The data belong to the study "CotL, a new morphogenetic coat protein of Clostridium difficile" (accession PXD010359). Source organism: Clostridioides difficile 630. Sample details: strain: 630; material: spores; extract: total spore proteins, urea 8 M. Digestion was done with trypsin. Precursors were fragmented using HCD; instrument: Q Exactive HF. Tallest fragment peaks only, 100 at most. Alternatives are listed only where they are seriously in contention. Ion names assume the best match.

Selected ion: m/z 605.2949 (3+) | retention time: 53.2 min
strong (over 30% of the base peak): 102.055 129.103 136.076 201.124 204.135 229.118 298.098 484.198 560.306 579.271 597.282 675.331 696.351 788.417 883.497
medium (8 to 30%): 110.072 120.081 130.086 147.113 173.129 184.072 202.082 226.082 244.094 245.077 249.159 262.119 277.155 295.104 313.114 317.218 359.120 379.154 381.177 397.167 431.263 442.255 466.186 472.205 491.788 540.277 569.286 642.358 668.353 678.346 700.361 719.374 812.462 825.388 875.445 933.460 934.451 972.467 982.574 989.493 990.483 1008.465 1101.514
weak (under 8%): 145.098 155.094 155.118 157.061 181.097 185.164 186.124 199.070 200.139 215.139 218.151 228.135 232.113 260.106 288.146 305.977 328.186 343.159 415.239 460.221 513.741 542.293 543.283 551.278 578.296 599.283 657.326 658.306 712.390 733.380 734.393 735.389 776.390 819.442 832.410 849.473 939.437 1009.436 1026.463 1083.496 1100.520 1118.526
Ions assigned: 675.33 y6+, 597.28 b5+, 579.27 b5-H2O+, 696.35 b6+, 201.12 internal-SI, 298.10 b2+, 129.10 y1-H2O+, 229.12 internal-VE, 788.42 y7+, 102.06 imm E, 484.20 b4+, 560.31 y5+, 204.14 y2+, 466.19 b4-H2O+, 110.07 imm H, 825.39 b7+, 397.17 b3+, 359.12 internal-DEN, 989.49 y9+, 875.45 y8+, 431.26 y4+, 569.29 a5+, 173.13 internal-SI-CO, 317.22 y3+, 147.11 y1+, 244.09 internal-EN, 226.08 internal-EN-H2O, 700.36 y13-H2O++, 1008.47 b9-H2O+, 972.47 y9-NH3+, 130.09 y1-NH3+, 202.08 internal-NS, 472.21 internal-IDEN, 668.35 a6+, 379.15 b3-H2O+, 1101.51 y10-NH3+, 245.08 internal-DE, 678.35 b6-H2O+, 184.07 internal-NS-H2O, 186.12 y2-H2O+, 1118.53 y10+, 228.14 internal-NL, 513.74 b9++, 543.28 y5-NH3+, 260.11 internal-C(+57.02)V, 1100.52 y10-H2O+, 939.44 b8+, 460.22 internal-C(+57.02)VSI, 658.31 y6-NH3+, 542.29 y5-H2O+, 232.11 internal-C(+57.02)V-CO, 1009.44 b9-NH3+, 657.33 y6-H2O+, 200.14 internal-NL-CO, 1026.46 b9+
Putative peptide: HC(+57.02)VSIVENSIDENLGK, 99%
Formula: C75H124N22O28S
Calculated mass: 1812.8676 Da
Precursor error: -2.6 ppm
Backbone bonds with an ion: 14 of 15
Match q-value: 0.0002
Source protein: CRISPR-associated Cas3 family helicase (CD630_29780, Q184G8)
Protein's organism: Clostridioides difficile